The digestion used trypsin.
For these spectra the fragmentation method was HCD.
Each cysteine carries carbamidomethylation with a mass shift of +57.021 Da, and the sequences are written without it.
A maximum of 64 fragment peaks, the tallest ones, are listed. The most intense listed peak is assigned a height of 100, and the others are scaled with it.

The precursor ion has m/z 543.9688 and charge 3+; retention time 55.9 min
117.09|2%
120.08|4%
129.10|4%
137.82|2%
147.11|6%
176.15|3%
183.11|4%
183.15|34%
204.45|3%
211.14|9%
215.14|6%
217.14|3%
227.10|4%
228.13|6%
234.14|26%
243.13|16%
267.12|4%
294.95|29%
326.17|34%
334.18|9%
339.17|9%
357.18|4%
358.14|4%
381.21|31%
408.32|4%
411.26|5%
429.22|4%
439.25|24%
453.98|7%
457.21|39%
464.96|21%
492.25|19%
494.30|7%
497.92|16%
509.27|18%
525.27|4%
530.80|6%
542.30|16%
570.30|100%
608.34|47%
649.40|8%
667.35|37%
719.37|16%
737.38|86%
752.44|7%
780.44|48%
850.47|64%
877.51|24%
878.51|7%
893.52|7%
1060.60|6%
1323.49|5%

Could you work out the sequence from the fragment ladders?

Converting the precursor at m/z 543.9688 (3+) to neutral mass gives 1628.885 Da.

The y series is read from the C-terminus and starts from water plus a proton (19.018):
y1 147.11: +128.09 = K
y2 234.14: +87.03 = S
y3 381.21: +147.07 = F
y4 509.27: +128.06 = Q
y5 608.34: +99.07 = V
y6 737.38: +129.04 = E
y7 850.47: +113.09 = L/I
y9 1060.60: +210.13 = a gap that may be L/I + P (this step gives no order)
Difference between MH+ and the last y ion: 569.29 = a stretch of undetermined residues

b series, read from the N-terminus, starting from a proton (1.007):
b? 358.14: +357.13 = a stretch of undetermined residues
b? 457.21: +99.07 = V
b? 570.30: +113.09 = L/I
b? 667.35: +97.05 = P
b? 780.44: +113.09 = L/I
b? 893.52: +113.08 = L/I

Reading, N- to C-terminus: [357.13]VLPLLEVQFSK (unresolved stretches are given as masses). Leu and Ile weigh the same, so both are written L.

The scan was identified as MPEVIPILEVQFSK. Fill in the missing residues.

357.13 = MPE (calculated 357.136)
The whole peptide comes to 1628.885 Da, against 1628.885 measured.

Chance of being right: 0.98
Ion assignments: 570.30: b5+, 737.38: y6+, 850.47: y7+, 780.44: b7+, 608.34: y5+, 457.21: b4+, 667.35: b6+, 183.15: int IP-CO, 326.17: int PEV, 381.21: y3+, 234.14: y2+, 439.25: int PEVI, 492.25: y4-NH3+, 509.27: y4+, 719.37: y6-H2O+, 243.13: int LE, 542.30: a5+, 211.14: int IP, 339.17: int EVQ-H2O, 893.52: b8+, 752.44: a7+, 215.14: int LE-CO, 530.80: y9++, 147.11: y1+, 1060.60: y9+, 228.13: int VQ, 358.14: b3+, 357.18: int EVQ, 227.10: int PE, 129.10: y1-H2O+, 120.08: immonium F, 429.22: a4+